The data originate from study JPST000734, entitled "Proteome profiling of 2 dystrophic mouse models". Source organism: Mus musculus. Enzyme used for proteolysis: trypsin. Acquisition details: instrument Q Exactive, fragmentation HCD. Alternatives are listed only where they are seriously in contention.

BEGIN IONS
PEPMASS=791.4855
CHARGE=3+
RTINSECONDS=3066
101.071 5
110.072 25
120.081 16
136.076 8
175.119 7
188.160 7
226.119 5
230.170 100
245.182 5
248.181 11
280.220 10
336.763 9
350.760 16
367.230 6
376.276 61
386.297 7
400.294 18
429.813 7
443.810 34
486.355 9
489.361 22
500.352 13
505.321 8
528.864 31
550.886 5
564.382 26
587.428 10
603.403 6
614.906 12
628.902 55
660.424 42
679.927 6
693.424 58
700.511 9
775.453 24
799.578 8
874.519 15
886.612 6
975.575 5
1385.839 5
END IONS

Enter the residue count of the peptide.
It contains 16 residues.

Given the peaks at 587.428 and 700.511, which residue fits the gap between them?
Gap 113.083: leucine or isoleucine (L/I), residue mass 113.084.

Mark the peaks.
376.276 y1
489.361 y2
245.182 y2++
603.403 y3
660.424 y4
775.453 y5
874.519 y6
587.428 b1
700.511 b2
350.760 b2++
799.578 b3
400.294 b3++
886.612 b4
443.810 b4++
500.352 b5++
528.864 b6++
564.382 b7++
628.902 b8++
1385.839 b9
693.424 b9++
230.170 intact tag

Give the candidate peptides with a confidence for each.
[+229.1629]-K[+229.1629]LVSIGAEEIVDGNLK[+229.1629], very high